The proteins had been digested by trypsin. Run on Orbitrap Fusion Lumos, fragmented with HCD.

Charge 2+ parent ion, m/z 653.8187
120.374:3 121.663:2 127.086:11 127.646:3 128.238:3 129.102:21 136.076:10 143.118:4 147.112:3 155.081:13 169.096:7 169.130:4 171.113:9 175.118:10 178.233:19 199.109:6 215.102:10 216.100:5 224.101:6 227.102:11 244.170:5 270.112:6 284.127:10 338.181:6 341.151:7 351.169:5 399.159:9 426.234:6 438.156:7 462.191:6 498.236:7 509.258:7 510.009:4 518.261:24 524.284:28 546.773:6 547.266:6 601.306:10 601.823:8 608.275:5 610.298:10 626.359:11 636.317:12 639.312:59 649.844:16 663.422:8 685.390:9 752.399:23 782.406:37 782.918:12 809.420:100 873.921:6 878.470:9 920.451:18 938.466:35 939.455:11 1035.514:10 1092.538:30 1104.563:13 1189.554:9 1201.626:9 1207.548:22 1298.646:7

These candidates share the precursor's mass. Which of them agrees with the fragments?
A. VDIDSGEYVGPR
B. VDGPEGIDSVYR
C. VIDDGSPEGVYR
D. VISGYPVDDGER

Best fit: B

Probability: 0.99
Interpreted peaks: y1+ +R 175.118, y2+ +Y 338.181, y4+ +SV 524.284, y5+ +D 639.312, y6+ +I 752.399, y7+ +G 809.420, y8+ +E 938.466, y9+ +P 1035.514, y9++ 518.261, y10+ +G 1092.538, y10++ 546.773, y11+ +D 1207.548, b2+ +VD 215.102, y8-H2O+ 920.451, y9-H2O++ 509.258, y11-H2O+ 1189.554, b4-H2O+ 351.169, int GP-CO 127.086, int GI-CO 143.118, int GP 155.081, int GI 171.113, int PE-CO 199.109, int PE 227.102, int GPE 284.127, imm Y 136.076